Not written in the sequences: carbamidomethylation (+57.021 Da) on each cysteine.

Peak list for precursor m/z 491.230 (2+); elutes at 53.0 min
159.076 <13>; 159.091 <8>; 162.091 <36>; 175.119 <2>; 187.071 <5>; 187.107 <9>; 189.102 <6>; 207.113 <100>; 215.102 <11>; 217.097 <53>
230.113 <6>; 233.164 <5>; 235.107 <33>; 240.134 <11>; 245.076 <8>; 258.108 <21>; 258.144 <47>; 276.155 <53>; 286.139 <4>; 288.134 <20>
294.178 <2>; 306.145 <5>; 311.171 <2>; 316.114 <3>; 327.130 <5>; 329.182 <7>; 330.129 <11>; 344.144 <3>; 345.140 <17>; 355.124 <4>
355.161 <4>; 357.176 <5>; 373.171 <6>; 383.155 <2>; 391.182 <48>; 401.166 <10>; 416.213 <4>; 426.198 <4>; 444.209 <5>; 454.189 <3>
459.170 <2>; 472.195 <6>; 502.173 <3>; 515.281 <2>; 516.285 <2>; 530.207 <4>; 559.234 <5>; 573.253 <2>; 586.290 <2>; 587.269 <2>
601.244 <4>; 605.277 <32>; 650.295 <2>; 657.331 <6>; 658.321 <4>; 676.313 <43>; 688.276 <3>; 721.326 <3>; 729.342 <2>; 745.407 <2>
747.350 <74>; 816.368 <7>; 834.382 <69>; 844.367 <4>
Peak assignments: 276.155 = y2 +EK | 391.182 = y3 +D | 605.277 = y5 +DV | 676.313 = y6 +A | 747.350 = y7 +A | 834.382 = y8 +S | 235.107 = b2 +FS | 306.145 = b3 +A | 258.144 = y2-H2O | 373.171 = y3-H2O | 587.269 = y5-H2O | 729.342 = y7-H2O | 816.368 = y8-H2O | 217.097 = b2-H2O | 288.134 = b3-H2O | 207.113 = a2 | 159.076 = internal SA | 187.071 = internal AD | 187.107 = internal DV-CO | 215.102 = internal DV | 230.113 = internal SAA | 245.076 = internal DE | 258.108 = internal AAD | 286.139 = internal ADV | 330.129 = internal DVD | 344.144 = internal VDE | 345.140 = internal SAAD | 357.176 = internal AADV | 401.166 = internal ADVD | 459.170 = internal DVDE
Proposed peptides:
- FSAADVDEK - confident
Explained intensity: 81%; Protein match: Elongation factor G 1 (fusA, Q9HWD2); Position in protein: 522-530

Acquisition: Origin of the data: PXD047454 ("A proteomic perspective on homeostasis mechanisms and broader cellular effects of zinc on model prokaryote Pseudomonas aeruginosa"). Species: Pseudomonas aeruginosa PAO1. Conditions of this sample: material: cells; medium: M9 minimal medium; time: 16 h (mid-log phase). Digestion protease: trypsin. The instrument used was Q Exactive.